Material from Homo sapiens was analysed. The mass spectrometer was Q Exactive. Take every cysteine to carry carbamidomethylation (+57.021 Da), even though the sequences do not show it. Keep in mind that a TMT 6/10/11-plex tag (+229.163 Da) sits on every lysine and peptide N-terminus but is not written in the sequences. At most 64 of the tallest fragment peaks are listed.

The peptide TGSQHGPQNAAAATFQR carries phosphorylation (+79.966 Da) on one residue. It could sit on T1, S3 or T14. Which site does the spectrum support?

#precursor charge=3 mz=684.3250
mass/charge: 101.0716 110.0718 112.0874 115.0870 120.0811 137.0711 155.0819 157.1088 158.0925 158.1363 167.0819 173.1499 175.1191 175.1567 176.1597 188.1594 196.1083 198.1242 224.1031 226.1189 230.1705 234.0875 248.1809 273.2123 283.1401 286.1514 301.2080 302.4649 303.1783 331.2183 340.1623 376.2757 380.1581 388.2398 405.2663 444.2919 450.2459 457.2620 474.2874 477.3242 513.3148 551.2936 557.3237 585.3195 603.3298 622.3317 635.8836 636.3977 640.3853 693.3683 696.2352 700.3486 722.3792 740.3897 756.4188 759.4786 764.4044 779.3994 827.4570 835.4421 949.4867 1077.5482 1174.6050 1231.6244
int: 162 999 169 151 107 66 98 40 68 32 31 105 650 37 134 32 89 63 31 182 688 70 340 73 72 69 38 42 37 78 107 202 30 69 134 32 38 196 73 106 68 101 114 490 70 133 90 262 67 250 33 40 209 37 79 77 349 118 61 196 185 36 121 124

The ions b1 at 331.2183 and b2 at 388.2398 fit S3 and not T1. Compatible with y6 at 693.3683, y7 at 764.4044 and y8 at 835.4421: S3. Not compatible: T14. Modification site S3, peptide TGS(+79.97)QHGPQNAAAATFQR.

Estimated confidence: 99%
Ions assigned:
  175.1191 y1
  303.1783 y2
  450.2459 y3
  551.2936 y4
  622.3317 y5
  693.3683 y6
  764.4044 y7
  835.4421 y8
  949.4867 y9
  1077.5482 y10
  1174.6050 y11
  1231.6244 y12
  331.2183 b1
  388.2398 b2
  157.1088 y1-H2O
  158.0925 y1-NH3
  286.1514 y2-NH3
  457.2620 b3-H3PO4
  585.3195 b4-H3PO4
  722.3792 b5-H3PO4
  779.3994 b6-H3PO4
  155.0819 internal GP
  198.1242 internal PQ-CO
  226.1189 internal PQ
  283.1401 internal GPQ
  340.1623 internal PQN
  101.0716 immonium Q
  110.0718 immonium H
  112.0874 immonium R-NH3
  120.0811 immonium F
  230.1705 whole tag